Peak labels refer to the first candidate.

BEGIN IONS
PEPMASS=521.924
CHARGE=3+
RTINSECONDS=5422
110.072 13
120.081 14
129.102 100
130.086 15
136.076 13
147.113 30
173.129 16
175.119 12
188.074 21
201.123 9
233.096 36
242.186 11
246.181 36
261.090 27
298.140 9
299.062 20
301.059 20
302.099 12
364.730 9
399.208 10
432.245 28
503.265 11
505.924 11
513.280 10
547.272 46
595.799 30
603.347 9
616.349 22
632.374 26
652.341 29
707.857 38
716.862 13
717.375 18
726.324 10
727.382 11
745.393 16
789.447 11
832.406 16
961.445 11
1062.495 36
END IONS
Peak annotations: y1-H2O at 129.102, y1-NH3 at 130.086, y1 at 147.113, a2 at 233.096, IK internal at 242.186, y2 at 246.181, b2 at 261.090, EDG internal at 302.099, y4 at 432.245, y5 at 547.272, y11++ at 595.799, y12++ at 652.341, y13-H2O++ at 707.857, y13++ at 716.862, y7 at 717.375, y8 at 832.406, y9 at 961.445, y10 at 1062.495
Best candidate: MEIKTEDGLDGEVK, 0.99
Modifications: none
Molecular formula: C65H110N16O26S
Calculated monoisotopic mass: 1562.7498 Da
Intensity explained: 64%
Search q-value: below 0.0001
From protein: histone acetyltransferase (nej, M9MS40)
Position in protein: 1612-1625
Organism: Drosophila melanogaster
Precursor neutral mass: 1562.750 Da

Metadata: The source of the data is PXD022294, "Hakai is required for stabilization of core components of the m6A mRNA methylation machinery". The analysed material came from Drosophila melanogaster. Sample details: strain: S2R+; material: cells; genotype: control knockdown (lacZ dsRNA). Protease: trypsin. How were the spectra acquired? On Q Exactive Plus, using HCD.